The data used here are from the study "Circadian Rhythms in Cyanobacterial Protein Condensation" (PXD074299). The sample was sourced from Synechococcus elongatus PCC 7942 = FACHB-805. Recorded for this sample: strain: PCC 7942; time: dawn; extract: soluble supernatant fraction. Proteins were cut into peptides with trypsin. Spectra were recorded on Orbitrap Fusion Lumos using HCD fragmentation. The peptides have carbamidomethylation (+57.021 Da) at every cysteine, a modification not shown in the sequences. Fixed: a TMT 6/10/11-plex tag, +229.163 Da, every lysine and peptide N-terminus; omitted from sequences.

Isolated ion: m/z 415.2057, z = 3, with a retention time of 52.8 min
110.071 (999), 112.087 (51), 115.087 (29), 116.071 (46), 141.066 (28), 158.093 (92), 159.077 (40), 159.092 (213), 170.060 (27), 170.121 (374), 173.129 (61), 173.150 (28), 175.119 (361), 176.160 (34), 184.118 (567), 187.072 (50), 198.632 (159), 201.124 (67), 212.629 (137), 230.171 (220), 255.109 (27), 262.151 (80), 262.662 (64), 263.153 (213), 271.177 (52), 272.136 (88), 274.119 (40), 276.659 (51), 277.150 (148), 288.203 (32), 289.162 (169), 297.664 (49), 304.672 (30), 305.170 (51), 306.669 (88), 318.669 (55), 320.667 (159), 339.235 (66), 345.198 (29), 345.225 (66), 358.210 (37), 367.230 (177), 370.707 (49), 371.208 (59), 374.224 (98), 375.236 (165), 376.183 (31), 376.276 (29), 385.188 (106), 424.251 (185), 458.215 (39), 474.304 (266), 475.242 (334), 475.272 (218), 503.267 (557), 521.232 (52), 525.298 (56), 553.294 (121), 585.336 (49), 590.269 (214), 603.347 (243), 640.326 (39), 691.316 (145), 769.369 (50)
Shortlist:
1. HGETDWNR - firm, 99%
Molecular formula: C50[13C]4H79N16[15N]O17
Monoisotopic mass: 1242.5944 Da
Error: +0.7 ppm
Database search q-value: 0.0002
Explained peaks:
110.071 999 H immonium
112.087 51 R-NH3 immonium
115.087 29 ?
116.071 46 ?
141.066 28 ?
158.093 92 y1-NH3
159.077 40 int GE-CO
159.092 213 W immonium
170.060 27 ?
170.121 374 ?
173.129 61 ?
173.150 28 ?
175.119 361 y1
176.160 34 ?
184.118 567 b1^2
187.072 50 int GE
198.632 159 ?
201.124 67 ?
212.629 137 b2^2
230.171 220 tag ion
255.109 27 ?
262.151 80 ?
262.662 64 ?
263.153 213 ?
271.177 52 ?
272.136 88 y2-NH3
274.119 40 ?
276.659 51 ?
277.150 148 b3^2
288.203 32 ?
289.162 169 y2
297.664 49 ?
304.672 30 ?
305.170 51 ?
306.669 88 ?
318.669 55 b4-H2O^2
320.667 159 ?
339.235 66 a1
345.198 29 ?
345.225 66 ?
358.210 37 ?
367.230 177 b1
370.707 49 ?
371.208 59 ?
374.224 98 ?
375.236 165 ?
376.183 31 b5-H2O^2
376.276 29 ?
385.188 106 b5^2
424.251 185 b2
458.215 39 y3-NH3
474.304 266 ?
475.242 334 y3
475.272 218 ?
503.267 557 ?
521.232 52 ?
525.298 56 a3
553.294 121 b3
585.336 49 ?
590.269 214 y4
603.347 243 ?
640.326 39 ?
691.316 145 y5
769.369 50 b5
Apparently also in the isolation window: SGEHEVSIR/3 at m/z 414.89, with y2 288.203, b2 374.224, y3 375.236, y4 474.304, b3 503.267, y5 603.347, b4 640.326